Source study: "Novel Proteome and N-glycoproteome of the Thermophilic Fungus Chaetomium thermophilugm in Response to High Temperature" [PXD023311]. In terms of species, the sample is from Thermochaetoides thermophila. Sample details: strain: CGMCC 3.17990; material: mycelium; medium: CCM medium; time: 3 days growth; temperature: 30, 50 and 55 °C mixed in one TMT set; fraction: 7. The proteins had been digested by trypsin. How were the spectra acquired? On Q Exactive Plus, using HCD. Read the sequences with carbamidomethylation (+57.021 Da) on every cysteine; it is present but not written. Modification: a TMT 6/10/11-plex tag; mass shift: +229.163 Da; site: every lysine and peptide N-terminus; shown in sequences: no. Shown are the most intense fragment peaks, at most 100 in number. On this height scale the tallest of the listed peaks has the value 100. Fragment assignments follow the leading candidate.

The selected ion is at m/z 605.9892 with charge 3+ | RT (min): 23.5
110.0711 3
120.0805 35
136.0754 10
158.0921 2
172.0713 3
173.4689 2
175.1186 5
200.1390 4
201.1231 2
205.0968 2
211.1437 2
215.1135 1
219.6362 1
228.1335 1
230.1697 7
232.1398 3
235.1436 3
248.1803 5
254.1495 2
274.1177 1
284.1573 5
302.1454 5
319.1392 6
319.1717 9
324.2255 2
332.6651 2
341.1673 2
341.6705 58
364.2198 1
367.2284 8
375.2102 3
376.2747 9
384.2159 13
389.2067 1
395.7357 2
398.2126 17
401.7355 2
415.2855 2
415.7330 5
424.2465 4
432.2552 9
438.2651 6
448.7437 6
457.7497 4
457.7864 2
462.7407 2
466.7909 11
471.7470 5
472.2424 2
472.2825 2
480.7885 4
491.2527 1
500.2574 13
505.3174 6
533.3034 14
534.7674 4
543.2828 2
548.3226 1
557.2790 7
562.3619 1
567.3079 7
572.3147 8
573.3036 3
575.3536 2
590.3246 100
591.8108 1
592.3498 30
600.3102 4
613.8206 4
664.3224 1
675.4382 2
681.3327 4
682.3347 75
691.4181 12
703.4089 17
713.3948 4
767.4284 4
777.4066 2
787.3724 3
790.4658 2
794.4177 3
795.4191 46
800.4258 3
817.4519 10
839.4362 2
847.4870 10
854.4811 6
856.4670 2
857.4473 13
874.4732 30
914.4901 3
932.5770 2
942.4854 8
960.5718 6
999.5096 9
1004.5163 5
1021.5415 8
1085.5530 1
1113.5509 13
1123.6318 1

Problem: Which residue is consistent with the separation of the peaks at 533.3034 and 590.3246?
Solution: Difference 57.0212, in line with glycine (G) (residue mass 57.0215).

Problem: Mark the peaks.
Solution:
175.1186	y1 +R
232.1398	y2 +G
319.1717	y3 +S
432.2552	y4 +I
533.3034	y5 +T
590.3246	y6 +G
703.4089	y7 +I
817.4519	y8 +N
874.4732	y9 +G
1021.5415	y10 +F
367.2284	b1 +H
438.2651	b2 +A
219.6362	b2²⁺
567.3079	b3 +E
284.1573	b3²⁺
682.3347	b4 +D
341.6705	b4²⁺
795.4191	b5 +L
398.2126	b5²⁺
942.4854	b6 +F
471.7470	b6²⁺
999.5096	b7 +G
500.2574	b7²⁺
1113.5509	b8 +N
557.2790	b8²⁺
613.8206	b9²⁺ +I
158.0921	y1-NH3
215.1135	y2-NH3
302.1454	y3-NH3
572.3147	y6-H2O
573.3036	y6-NH3
800.4258	y8-NH3
856.4670	y9-H2O
857.4473	y9-NH3
1004.5163	y10-NH3
681.3327	y13-NH3²⁺
664.3224	b4-H2O
332.6651	b4-H2O²⁺
777.4066	b5-H2O
389.2067	b5-H2O²⁺
462.7407	b6-H2O²⁺
491.2527	b7-H2O²⁺
767.4284	a5
914.4901	a6
1085.5530	a8
600.3102	precursor-NH3³⁺
172.0713	int. GN
200.1390	int. NI-CO
201.1231	int. IS
205.0968	int. FG
228.1335	int. NI
319.1392	int. FGN
110.0711	H immonium
120.0805	F immonium
230.1697	whole tag

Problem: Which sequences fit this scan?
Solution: {"HAEDLFGNIGTISGR": "99%"}

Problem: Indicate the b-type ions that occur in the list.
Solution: b1, b2, b3, b4, b5, b6, b7, b8 and b9.

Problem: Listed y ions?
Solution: y1, y2, y3, y4, y5, y6, y7, y8, y9 and y10.

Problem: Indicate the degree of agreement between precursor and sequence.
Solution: Against the calculated m/z of 605.9899, the error is -1.1 ppm.